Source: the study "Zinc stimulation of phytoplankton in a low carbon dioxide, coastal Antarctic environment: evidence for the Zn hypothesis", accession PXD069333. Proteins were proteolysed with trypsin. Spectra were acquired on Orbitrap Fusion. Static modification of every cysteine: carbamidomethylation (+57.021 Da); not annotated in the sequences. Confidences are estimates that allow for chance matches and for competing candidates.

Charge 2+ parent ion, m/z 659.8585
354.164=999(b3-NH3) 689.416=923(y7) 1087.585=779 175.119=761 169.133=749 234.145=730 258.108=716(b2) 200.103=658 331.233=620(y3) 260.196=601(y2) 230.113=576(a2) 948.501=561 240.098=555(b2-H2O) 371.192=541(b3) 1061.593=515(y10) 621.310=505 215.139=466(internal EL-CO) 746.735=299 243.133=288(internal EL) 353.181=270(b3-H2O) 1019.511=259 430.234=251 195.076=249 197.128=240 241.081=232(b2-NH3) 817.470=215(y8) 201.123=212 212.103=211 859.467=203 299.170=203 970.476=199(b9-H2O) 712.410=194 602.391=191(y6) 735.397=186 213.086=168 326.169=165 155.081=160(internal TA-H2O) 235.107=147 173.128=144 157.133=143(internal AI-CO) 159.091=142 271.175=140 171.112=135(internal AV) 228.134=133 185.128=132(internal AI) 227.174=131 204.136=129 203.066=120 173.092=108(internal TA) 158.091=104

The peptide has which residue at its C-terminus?
K (lysine).

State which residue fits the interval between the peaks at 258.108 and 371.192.
That is a gap of 113.084, so it matches leucine or isoleucine (L/I) (residue mass 113.084).

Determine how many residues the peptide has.
A total of 12 residues.

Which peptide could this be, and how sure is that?
QELMQSTAVAIK
P(correct): 0.99
Alternatives: none

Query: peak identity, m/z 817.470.
The signal at m/z 817.470 is annotated y8: the last 8 residues (QSTAVAIK), charge 1+.

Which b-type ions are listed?
b2 and b3.